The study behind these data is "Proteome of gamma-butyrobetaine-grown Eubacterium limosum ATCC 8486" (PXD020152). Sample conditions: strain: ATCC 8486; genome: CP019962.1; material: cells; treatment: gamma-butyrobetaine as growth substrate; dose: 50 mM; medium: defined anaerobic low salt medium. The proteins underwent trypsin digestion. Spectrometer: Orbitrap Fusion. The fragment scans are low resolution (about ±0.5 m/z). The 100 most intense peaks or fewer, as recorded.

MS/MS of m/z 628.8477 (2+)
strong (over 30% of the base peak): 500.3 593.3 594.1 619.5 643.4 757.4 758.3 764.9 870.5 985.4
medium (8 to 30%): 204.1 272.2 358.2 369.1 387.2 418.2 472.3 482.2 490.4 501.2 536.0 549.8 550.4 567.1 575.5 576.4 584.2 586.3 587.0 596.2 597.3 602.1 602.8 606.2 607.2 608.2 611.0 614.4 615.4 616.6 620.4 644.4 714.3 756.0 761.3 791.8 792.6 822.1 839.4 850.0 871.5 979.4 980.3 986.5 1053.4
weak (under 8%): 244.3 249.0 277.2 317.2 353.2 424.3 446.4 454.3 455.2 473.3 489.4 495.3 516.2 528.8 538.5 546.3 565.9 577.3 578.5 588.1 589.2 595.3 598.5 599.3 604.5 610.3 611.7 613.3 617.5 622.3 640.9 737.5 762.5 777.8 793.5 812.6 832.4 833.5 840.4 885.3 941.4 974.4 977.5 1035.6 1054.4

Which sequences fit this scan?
{"TGIDINPGATIGK": "99%"}

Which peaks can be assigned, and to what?
204.1: y(2), 272.2: b(3), 317.2: y(3), 369.1: b(4)-H2O, 387.2: b(4), 418.2: y(4), 472.3: a(5) or y(5)-NH3, 482.2: b(5)-H2O, 489.4: y(5), 500.3: b(5), 501.2: b(5) M+1, 546.3: y(6), 549.8: y(11)++, 586.3: a(6), 596.2: b(6)-H2O, 597.3: b(6)-NH3, 614.4: b(6), 615.4: b(6) M+1, 619.5: parent-H2O++, 643.4: y(7), 644.4: y(7) M+1, 757.4: y(8), 758.3: y(8) M+1, 839.4: b(9), 840.4: b(9) M+1, 870.5: y(9), 871.5: y(9) M+1, 985.4: y(10), 986.5: y(10) M+1, 1035.6: b(11)-H2O, 1053.4: b(11), 1054.4: b(11) M+1

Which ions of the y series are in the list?
y2, y3, y4, y5, y6, y7, y8, y9, y10 and y11.

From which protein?
Serine acetyltransferase (B2M23_19500, A0AAC9QXW5), residues 185 to 197; number of other genes with the same peptide: 1.

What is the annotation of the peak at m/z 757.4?
You are looking at y(8) at m/z 757.4, which corresponds to the last 8 residues (NPGATIGK), charge 1+.

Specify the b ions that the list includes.
b3, b4, b5, b6, b9 and b11.